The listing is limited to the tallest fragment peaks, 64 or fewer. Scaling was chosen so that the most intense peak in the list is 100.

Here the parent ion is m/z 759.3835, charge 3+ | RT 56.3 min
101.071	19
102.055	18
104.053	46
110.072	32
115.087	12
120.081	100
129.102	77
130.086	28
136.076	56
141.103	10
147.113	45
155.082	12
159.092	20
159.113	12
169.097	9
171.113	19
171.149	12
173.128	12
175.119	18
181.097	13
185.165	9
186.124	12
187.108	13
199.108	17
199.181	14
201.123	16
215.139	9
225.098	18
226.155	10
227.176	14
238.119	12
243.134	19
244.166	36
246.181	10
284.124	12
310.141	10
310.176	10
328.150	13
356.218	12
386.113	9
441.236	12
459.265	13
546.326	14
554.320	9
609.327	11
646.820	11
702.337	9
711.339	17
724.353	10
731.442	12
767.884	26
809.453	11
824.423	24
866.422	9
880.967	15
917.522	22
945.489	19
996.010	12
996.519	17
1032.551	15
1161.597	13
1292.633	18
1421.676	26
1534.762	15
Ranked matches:
#1 MGPTELLIEMEDWK(+57.02)GDKVK: moderate, 70%
Observed mass: 2275.129 Da
Marked peaks: 147.113 y_1+, 246.181 y_2+, 546.326 y_5+, 731.442 y_6+, 917.522 y_7+, 459.265 y_7++, 1032.551 y_8+, 1161.597 y_9+, 1292.633 y_10+, 646.820 y_10++, 1421.676 y_11+, 711.339 y_11++, 1534.762 y_12+, 767.884 y_12++, 824.423 y_13++, 880.967 y_14++, 945.489 y_15++, 996.010 y_16++, 129.102 y_1-H2O+, 130.086 y_1-NH3+, 702.337 y_11-H2O++, 310.141 int PTE-H2O, 328.150 int PTE, 356.218 int ELL, 441.236 int PTEL, 554.320 int PTELL, 102.055 imm E, 104.053 imm M, 159.092 imm W, 996.519 y_16++ 13C

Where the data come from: Species in the dataset: Homo sapiens and Mycobacterium tuberculosis H37Rv. Recorded for this sample: material: exhaled breath condensate; extract: total protein, trypsin digest. Proteins were digested with trypsin. Which instrument? Q Exactive HF-X.